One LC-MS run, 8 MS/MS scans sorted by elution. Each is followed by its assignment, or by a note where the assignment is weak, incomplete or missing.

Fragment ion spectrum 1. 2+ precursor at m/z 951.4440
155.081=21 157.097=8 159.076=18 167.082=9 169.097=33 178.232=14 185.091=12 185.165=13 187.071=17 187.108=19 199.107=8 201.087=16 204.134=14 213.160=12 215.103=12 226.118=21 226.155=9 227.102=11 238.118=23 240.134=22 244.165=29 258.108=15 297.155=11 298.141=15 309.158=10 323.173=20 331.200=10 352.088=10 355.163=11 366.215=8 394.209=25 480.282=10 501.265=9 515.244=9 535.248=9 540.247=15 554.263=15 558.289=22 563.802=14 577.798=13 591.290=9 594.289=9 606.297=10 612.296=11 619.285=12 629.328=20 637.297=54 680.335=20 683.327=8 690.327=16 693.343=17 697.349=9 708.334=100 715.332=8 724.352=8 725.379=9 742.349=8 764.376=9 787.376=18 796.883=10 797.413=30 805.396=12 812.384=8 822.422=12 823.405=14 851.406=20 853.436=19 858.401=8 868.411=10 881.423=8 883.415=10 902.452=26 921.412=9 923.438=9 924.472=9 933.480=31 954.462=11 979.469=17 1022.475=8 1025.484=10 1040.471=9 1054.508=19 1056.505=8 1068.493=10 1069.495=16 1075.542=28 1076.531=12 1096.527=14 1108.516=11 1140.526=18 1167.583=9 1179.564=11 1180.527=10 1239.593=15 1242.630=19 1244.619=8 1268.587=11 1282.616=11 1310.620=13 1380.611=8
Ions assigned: 204.134 is y2; 480.282 is y4; 724.352 is y6; 1054.508 is y9; 1167.583 is y10; 697.349 is y12²⁺; 213.160 is b2; 187.108 is y2-NH3; 185.165 is a2; 902.452 is precursor-H3PO4²⁺
Leading candidate: IVES(ph)PELSKDEDYLGK (0.90)

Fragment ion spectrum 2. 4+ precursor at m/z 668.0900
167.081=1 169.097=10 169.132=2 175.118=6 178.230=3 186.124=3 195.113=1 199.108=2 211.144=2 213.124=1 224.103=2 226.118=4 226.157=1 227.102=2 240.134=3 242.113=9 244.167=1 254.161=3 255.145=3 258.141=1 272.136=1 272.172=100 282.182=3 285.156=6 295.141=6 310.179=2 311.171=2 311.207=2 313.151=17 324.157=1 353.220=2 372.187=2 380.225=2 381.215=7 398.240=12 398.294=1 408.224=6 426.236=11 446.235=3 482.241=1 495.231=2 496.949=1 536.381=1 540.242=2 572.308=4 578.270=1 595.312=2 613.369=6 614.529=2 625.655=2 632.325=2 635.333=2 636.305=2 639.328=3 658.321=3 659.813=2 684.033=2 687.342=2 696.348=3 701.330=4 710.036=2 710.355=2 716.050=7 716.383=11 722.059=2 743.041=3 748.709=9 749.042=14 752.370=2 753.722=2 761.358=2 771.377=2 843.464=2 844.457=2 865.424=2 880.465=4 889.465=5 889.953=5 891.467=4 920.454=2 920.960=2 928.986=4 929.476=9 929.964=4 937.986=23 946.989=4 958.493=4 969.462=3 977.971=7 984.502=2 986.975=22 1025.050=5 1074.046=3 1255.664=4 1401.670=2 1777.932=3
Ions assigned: 175.118 is y1; 272.172 is y2; 843.464 is y7; 958.493 is y8; 1255.664 is y11; 1074.046 is y19²⁺; 748.709 is y20³⁺; 242.113 is b3; 313.151 is b4; 426.236 is b5; 254.161 is y2-H2O; 255.145 is y2-NH3; 1025.050 is y19-H3PO4²⁺; 224.103 is b3-H2O; 295.141 is b4-H2O; 408.224 is b5-H2O; 285.156 is a4; 398.240 is a5; 226.118 is int(GPA); 282.182 is int(PAL); 324.157 is int(PPE); 372.187 is int(QKD); 595.312 is int(PPEGTL); 749.042 is y20³⁺ M+1
Leading candidate: SGPALPPEGTLARS(ph)PSIDSIQKDPR (0.65) / SGPALPPEGT(ph)LARSPSIDSIQKDPR (0.10) / SGPALPPEGTLARSPS(ph)IDSIQKDPR (0.10)

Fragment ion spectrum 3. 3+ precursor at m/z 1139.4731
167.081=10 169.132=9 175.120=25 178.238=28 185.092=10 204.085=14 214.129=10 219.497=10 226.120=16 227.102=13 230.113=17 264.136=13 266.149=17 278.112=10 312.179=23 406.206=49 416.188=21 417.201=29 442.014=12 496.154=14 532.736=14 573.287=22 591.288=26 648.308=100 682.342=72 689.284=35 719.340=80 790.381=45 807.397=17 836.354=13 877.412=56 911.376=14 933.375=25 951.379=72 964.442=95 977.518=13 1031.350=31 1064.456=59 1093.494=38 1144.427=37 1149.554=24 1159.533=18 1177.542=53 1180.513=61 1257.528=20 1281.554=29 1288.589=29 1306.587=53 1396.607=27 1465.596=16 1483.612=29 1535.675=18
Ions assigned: 175.120 is y1; 406.206 is y4; 591.288 is y6; 648.308 is y7; 719.340 is y8; 790.381 is y9; 877.412 is y10; 964.442 is y11; 1093.494 is y12; 1180.513 is y13; 1281.554 is y14; 1396.607 is y15; 1483.612 is y16; 1465.596 is y28²⁺; 214.129 is b2; 416.188 is b4; 689.284 is b7; 836.354 is b8; 951.379 is b9; 1064.456 is b10; 532.736 is b10²⁺; 1177.542 is b11; 1306.587 is b12; 1535.675 is b14; 933.375 is b9-H2O; 1159.533 is b11-H2O; 1288.589 is b12-H2O; 1149.554 is a11; 230.113 is int(TQ)
Leading candidate: RGSDASDFDLLETQS(ph)AC(cam)SDTSESSAAGGQGSSR (0.55) / RGSDASDFDLLETQSAC(cam)S(ph)DTSESSAAGGQGSSR (0.20) / RGSDASDFDLLET(ph)QSAC(cam)SDTSESSAAGGQGSSR (0.15)

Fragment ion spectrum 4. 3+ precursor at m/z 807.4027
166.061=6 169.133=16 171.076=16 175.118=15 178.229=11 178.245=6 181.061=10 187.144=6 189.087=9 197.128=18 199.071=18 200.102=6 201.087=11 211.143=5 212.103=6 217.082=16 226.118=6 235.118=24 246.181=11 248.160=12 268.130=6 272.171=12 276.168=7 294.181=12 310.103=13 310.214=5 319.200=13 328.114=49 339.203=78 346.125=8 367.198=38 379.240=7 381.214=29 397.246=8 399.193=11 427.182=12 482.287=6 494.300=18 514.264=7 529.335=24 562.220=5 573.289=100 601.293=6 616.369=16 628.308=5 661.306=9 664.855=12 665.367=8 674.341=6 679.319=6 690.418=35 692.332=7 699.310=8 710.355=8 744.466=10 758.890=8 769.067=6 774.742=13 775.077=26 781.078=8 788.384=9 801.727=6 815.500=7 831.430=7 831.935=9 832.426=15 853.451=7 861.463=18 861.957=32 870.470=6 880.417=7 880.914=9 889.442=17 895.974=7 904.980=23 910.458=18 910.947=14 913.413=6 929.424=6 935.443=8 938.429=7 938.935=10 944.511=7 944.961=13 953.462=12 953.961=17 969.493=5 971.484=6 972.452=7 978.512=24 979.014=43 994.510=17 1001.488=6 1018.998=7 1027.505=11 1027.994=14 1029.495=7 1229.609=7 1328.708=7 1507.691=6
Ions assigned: 248.160 is y2; 319.200 is y3; 529.335 is y5; 616.369 is y6; 744.466 is y7; 815.500 is y8; 1328.708 is y13; 664.855 is y13²⁺; 910.458 is y17²⁺; 953.961 is y18²⁺; 1027.505 is y19²⁺; 268.130 is b3; 367.198 is b4; 514.264 is b5; 601.293 is b6; 861.463 is y17-H3PO4²⁺; 904.980 is y18-H3PO4²⁺; 944.961 is y18-H2O²⁺; 978.512 is y19-H3PO4²⁺; 1018.998 is y19-NH3²⁺; 994.510 is b10-H3PO4; 1507.691 is b15-H3PO4; 339.203 is a4; 774.742 is precursor-H3PO4³⁺; 801.727 is precursor-NH3³⁺; 775.077 is precursor-H3PO4³⁺ M+1; 861.957 is y17-H3PO4²⁺ M+1; 979.014 is y19-H3PO4²⁺ M+1
Leading candidate: (pyro)-QVGVFSPARS(ph)PGTEEAKSPLATK (0.98)

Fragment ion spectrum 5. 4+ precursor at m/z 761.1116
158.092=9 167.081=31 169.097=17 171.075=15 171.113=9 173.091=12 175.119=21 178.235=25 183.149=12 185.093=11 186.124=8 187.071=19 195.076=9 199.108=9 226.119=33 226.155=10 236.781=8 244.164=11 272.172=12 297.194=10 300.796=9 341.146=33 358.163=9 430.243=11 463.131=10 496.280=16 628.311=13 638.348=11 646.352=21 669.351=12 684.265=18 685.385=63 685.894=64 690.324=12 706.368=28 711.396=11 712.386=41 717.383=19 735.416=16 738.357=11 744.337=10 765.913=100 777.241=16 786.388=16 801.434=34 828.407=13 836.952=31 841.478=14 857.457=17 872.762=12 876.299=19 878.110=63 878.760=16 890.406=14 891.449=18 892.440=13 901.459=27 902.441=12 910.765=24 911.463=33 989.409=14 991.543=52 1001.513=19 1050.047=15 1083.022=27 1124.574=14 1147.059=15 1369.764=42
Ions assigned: 175.119 is y1; 272.172 is y2; 669.351 is y5; 991.543 is y8; 496.280 is y8²⁺; 1369.764 is y12; 685.385 is y12²⁺; 463.131 is b4; 777.241 is b7; 876.299 is b8; 989.409 is b9; 158.092 is y1-NH3; 1124.574 is y20-NH3²⁺; 226.119 is int(APG); 341.146 is int(PQD); 684.265 is int(PQDPMD)
Leading candidate: S(ph)HSAPGC(cam)VLPQDPMDPPALPPKPYHPR (0.75) / SHS(ph)APGC(cam)VLPQDPMDPPALPPKPYHPR (0.15)

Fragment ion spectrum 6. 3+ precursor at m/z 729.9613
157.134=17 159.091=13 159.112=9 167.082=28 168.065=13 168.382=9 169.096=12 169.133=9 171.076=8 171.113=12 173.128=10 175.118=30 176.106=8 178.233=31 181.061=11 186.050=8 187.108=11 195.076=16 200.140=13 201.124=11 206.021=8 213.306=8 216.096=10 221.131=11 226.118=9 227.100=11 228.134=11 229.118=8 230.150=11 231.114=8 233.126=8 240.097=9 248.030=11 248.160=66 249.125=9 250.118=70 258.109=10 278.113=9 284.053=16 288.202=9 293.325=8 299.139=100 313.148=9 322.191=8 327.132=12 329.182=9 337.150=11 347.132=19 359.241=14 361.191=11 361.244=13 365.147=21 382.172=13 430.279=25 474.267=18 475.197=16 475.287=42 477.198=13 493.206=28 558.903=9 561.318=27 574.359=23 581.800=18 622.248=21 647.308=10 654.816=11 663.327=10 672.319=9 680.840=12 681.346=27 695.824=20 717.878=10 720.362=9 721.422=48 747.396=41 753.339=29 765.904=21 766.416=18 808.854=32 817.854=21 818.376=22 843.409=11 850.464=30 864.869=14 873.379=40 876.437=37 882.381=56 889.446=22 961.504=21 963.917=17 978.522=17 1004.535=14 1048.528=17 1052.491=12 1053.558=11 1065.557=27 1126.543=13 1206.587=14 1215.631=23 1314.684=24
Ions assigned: 175.118 is y1; 288.202 is y2; 359.241 is y3; 430.279 is y4; 561.318 is y5; 747.396 is y6; 876.437 is y7; 1004.535 is y8; 1206.587 is y10; 327.132 is b2; 695.824 is y12-H3PO4²⁺; 753.339 is y13-H3PO4²⁺; 817.854 is y14-H3PO4²⁺; 882.381 is y15-H3PO4²⁺; 963.917 is y16-H3PO4²⁺; 299.139 is a2; 159.091 is immonium W
Leading candidate: YYEEDS(ph)DSDKEWMAALR (0.90) / YYEEDSDS(ph)DKEWMAALR (0.05)

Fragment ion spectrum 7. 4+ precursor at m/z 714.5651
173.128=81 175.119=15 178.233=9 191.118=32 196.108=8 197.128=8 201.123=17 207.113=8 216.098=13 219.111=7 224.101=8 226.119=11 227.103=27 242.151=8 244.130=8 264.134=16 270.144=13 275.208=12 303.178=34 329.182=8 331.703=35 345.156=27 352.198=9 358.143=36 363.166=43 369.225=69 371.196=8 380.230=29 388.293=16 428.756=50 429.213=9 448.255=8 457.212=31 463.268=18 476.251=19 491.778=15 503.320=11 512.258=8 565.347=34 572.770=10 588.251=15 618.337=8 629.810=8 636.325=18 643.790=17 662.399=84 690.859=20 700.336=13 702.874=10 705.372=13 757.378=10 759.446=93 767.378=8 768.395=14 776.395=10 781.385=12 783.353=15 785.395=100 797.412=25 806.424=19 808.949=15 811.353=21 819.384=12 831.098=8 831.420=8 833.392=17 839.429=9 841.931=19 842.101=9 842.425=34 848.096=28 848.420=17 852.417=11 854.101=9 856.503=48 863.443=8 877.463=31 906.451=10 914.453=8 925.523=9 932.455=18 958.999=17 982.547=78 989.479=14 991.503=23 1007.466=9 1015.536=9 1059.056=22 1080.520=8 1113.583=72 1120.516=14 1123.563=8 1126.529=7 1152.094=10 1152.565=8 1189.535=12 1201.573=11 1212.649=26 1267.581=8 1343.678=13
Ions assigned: 175.119 is y1; 303.178 is y2; 781.385 is y6; 852.417 is y7; 989.479 is y8; 1126.529 is y9; 643.790 is y10²⁺; 700.336 is y11²⁺; 785.395 is y13²⁺; 841.931 is y14²⁺; 906.451 is y15²⁺; 219.111 is b2; 1120.516 is y19-H3PO4²⁺; 191.118 is a2; 842.425 is y14²⁺ M+1
Leading candidate: AFEGLDS(ph)DEELGLLC(cam)HHASYLDQR (0.90)

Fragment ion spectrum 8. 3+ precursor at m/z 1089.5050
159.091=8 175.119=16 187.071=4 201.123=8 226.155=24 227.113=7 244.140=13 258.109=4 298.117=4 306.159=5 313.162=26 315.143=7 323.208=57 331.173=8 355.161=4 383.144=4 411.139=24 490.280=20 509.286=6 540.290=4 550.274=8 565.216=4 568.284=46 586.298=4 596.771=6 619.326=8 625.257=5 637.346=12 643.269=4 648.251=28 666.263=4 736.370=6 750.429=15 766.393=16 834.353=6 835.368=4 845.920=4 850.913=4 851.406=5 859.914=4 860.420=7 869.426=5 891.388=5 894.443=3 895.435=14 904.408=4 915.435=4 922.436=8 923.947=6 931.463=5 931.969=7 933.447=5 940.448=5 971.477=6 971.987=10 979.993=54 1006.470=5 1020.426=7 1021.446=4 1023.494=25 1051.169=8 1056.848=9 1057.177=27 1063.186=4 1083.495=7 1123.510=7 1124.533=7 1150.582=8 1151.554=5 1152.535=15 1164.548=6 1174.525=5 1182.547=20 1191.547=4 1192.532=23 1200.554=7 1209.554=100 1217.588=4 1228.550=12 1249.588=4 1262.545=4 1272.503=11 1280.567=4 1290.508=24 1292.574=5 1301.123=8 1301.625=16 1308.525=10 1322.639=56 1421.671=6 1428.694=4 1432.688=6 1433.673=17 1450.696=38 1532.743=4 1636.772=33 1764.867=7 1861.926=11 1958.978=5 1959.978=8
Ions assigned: 175.119 is y1; 306.159 is y2; 490.280 is y4; 619.326 is y5; 766.393 is y6; 895.435 is y7; 1023.494 is y8; 1152.535 is y9; 1209.554 is y10; 1322.639 is y11; 1450.696 is y12; 1636.772 is y13; 1764.867 is y14; 1861.926 is y15; 931.463 is y15²⁺; 1958.978 is y16; 979.993 is y16²⁺; 1301.123 is y24²⁺; 1428.694 is y27²⁺; 244.140 is b2; 411.139 is b3; 565.216 is b5; 666.263 is b6; 834.353 is b8; 1020.426 is b10; 1308.525 is b14; 1006.470 is y8-NH3; 1191.547 is y10-H2O; 1192.532 is y10-NH3; 596.771 is y10-NH3²⁺; 1432.688 is y12-H2O; 1433.673 is y12-NH3; 971.477 is y16-NH3²⁺; 227.113 is b2-NH3; 313.162 is b3-H3PO4; 568.284 is b6-H3PO4; 648.251 is b6-H2O; 736.370 is b8-H3PO4; 922.436 is b10-H3PO4; 1123.510 is b13-H3PO4; 1290.508 is b14-H2O; 1532.743 is b17-H3PO4; 859.914 is b18-H3PO4²⁺; 923.947 is b19-H3PO4²⁺; 1959.978 is b20-H3PO4; 383.144 is a3; 1056.848 is precursor-H3PO4³⁺; 1083.495 is precursor-H2O³⁺; 187.071 is int(GE); 226.155 is int(PK); 258.109 is int(EQ); 315.143 is int(WQ); 323.208 is int(PPK); 355.161 is int(PAGE); 509.286 is int(PPKW); 540.290 is int(PKWQ); 637.346 is int(PPKWQ); 750.429 is int(PPKWQI); 159.091 is immonium W; 860.420 is b18-H3PO4²⁺ M+1; 931.969 is y15²⁺ M+1; 971.987 is y16-NH3²⁺ M+1; 1057.177 is precursor-H3PO4³⁺ M+1; 1301.625 is y24²⁺ M+1
Leading candidate: SRS(ph)PGTPAGEGSGSPPKWQIGEQEFEALMR (0.95)

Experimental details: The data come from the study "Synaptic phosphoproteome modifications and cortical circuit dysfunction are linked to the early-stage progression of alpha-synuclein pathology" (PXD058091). The sample comes from Mus musculus. Cortex homogenized in ammonium bicarbonate with inhibitors, acetone precipitated, reduced/alkylated (iodoethanol), barocycler trypsin digestion, C18 desalting, PolyMAC phosphopeptide enrichment; nanoLC C18 160-min gradient, Orbitrap Fusion Lumos DDA HCD. Experimental condition: strain: C57; material: sensorimotor cortex homogenate; treatment: alpha-synuclein preformed fibrils; time: 3 months post-injection; extract: phosphopeptide enrichment (PolyMAC). The proteins had been digested by trypsin. The measurements used Orbitrap Fusion Lumos as the mass spectrometer and HCD for fragmentation.